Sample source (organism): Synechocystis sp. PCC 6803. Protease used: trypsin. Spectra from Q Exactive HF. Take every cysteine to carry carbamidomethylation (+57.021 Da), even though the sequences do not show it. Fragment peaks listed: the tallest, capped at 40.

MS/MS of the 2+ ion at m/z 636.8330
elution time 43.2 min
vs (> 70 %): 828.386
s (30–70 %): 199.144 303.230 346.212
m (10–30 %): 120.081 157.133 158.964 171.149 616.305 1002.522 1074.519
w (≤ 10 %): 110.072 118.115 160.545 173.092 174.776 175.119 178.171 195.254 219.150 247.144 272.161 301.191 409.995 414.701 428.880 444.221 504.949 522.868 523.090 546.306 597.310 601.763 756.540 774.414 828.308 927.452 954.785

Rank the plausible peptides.
VVFVPDTAPGDR
Conf.: 0.99

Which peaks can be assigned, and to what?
[(828.386, "y8"), (346.212, "b3"), (199.144, "b2"), (120.081, "Imm-F"), (171.149, "a2"), (1074.519, "y10"), (616.305, "y6"), (175.119, "y1"), (173.092, "int TA"), (219.150, "int VF-CO"), (927.452, "y9"), (414.701, "y8++"), (444.221, "y4"), (247.144, "int VF")]

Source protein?
Uncharacterized RNA methyltransferase sll1967 (sll1967, P73374), residues 40 to 51.